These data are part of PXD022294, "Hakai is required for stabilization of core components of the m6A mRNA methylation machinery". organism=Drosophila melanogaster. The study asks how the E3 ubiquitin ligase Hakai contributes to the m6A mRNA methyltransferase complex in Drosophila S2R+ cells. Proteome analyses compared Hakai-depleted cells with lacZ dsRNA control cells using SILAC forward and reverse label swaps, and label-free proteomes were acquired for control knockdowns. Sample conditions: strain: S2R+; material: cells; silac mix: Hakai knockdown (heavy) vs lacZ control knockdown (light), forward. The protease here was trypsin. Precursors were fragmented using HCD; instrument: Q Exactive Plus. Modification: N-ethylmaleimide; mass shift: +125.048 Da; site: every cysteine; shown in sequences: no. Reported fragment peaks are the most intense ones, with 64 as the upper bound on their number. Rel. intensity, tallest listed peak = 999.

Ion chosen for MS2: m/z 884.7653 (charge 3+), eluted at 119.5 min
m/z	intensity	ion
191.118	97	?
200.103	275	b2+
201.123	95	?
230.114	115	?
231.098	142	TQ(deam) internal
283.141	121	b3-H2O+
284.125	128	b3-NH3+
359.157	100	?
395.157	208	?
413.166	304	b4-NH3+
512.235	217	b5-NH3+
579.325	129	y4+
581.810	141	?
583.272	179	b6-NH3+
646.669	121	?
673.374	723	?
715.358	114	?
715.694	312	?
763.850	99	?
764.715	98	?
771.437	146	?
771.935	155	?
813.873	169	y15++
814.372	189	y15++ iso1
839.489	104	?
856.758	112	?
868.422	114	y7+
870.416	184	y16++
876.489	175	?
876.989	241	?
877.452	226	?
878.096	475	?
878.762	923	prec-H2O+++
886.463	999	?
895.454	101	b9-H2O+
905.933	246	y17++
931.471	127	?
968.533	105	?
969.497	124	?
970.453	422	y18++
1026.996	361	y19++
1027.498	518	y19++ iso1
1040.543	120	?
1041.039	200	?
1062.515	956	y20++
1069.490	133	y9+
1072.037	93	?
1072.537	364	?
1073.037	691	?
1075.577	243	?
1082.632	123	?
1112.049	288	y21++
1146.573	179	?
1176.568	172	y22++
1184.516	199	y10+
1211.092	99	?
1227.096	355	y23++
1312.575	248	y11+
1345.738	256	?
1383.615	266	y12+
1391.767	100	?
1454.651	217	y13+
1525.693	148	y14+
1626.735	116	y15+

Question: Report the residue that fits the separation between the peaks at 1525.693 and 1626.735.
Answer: The spacing of 101.042 matches threonine (T), whose residue mass is 101.048.

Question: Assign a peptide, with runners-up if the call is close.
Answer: QATQ(deam)VALEALTAAAQDNSSSDEKFR
Confidence in the match: 0.99
Other contenders: none

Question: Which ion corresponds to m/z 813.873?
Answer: The peak at m/z 813.873 is assigned to y15++, which represents the last 15 residues (TAAAQDNSSSDEKFR), charge 2+.

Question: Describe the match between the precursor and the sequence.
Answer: With a calculated m/z of 884.7631, the error comes to +2.5 ppm.